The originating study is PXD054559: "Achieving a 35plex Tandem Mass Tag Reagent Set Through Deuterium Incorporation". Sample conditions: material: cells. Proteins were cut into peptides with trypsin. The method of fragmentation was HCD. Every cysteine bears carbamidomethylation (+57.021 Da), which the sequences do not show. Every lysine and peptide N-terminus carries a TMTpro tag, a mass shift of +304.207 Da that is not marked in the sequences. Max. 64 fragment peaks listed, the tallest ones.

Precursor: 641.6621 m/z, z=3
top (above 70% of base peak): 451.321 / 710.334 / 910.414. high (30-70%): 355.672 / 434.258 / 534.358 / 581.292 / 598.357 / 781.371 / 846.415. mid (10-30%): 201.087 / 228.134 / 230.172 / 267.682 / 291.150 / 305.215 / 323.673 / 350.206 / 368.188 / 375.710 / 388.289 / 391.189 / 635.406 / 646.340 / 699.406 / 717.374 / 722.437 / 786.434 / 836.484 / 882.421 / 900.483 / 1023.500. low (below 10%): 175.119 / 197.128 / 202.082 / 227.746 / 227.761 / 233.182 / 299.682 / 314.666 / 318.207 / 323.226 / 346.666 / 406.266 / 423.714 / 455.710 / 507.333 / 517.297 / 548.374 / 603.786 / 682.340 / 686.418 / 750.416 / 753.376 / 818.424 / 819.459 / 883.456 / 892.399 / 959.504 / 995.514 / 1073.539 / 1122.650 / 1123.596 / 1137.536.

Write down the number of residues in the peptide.
Number of residues: 11.

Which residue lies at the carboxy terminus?
K = lysine.

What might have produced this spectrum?
EM(ox)EAELNSTM(ox)K
How sure: very high, 99%

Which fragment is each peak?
[(451.321, "y1"), (598.357, "y2"), (299.682, "y2(2+)"), (699.406, "y3"), (350.206, "y3(2+)"), (786.434, "y4"), (900.483, "y5"), (434.258, "b1"), (581.292, "b2"), (710.334, "b3"), (781.371, "b4"), (910.414, "b5"), (1023.500, "b6"), (1137.536, "b7"), (534.358, "y2-CH4SO"), (267.682, "y2-CH4SO(2+)"), (635.406, "y3-CH4SO"), (318.207, "y3-CH4SO(2+)"), (722.437, "y4-CH4SO"), (836.484, "y5-CH4SO"), (883.456, "y5-NH3"), (517.297, "b2-CH4SO"), (646.340, "b3-CH4SO"), (717.374, "b4-CH4SO"), (846.415, "b5-CH4SO"), (892.399, "b5-H2O"), (959.504, "b6-CH4SO"), (1073.539, "b7-CH4SO"), (406.266, "a1"), (682.340, "a3"), (753.376, "a4"), (882.421, "a5"), (201.087, "int. EA"), (202.082, "int. NS"), (228.134, "int. LN"), (305.215, "intact tag")]